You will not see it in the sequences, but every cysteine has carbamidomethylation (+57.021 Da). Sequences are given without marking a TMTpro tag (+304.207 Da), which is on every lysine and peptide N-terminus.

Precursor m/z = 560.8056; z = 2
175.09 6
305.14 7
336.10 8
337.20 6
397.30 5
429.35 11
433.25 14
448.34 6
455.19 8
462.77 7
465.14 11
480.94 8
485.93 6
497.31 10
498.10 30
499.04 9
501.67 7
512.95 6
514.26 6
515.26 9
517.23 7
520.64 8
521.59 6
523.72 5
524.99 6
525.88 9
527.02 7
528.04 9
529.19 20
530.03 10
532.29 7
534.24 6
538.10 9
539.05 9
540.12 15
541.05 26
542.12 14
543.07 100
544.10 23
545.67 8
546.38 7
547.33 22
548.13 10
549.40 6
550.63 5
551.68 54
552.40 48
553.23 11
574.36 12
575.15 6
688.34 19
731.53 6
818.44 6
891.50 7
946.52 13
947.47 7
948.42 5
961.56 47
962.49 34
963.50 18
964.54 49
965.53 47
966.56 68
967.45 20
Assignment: QNPSSGAR
Est. probability: 0.98
Other contenders: none
Modifications: only the fixed ones | Molecular formula: C39[13C]7H78N14[15N]2O16 | Theoretical neutral mass: 1119.5957 Da | Mass error: +0.8 ppm | Intensity explained: 16% | Bond coverage: 5 of 7 | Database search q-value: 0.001 | Protein: Junctophilin-1 (JPH1, Q9HDC5) | Location: 486-493 | Organism: Homo sapiens | Observed mass: 1119.597 Da
Annotation: 175.09 = y(1); 574.36 = y(6); 688.34 = y(7); 433.25 = b(1); 547.33 = b(2); 731.53 = b(4); 818.44 = b(5); 946.52 = b(7); 551.68 = parent-H2O²⁺; 947.47 = b(7) iso1

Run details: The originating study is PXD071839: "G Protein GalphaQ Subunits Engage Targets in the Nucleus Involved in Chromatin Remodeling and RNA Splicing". Origin (species): Homo sapiens. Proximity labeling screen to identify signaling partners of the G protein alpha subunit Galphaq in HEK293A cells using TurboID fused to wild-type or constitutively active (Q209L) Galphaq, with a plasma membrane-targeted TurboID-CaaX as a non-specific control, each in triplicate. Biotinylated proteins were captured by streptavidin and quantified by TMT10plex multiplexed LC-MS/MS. Sample details: strain: HEK293A; material: cells; extract: streptavidin pulldown of biotinylated proteins; multiplexed conditions: Galphaq(Q209L)-TurboID, Galphaq(wild type)-TurboID, TurboID-CaaX control. Peptides were generated by digestion with trypsin. Fragmentation: CID; instrument: Orbitrap Fusion. MS2 resolution: low (0.5 m/z tolerance).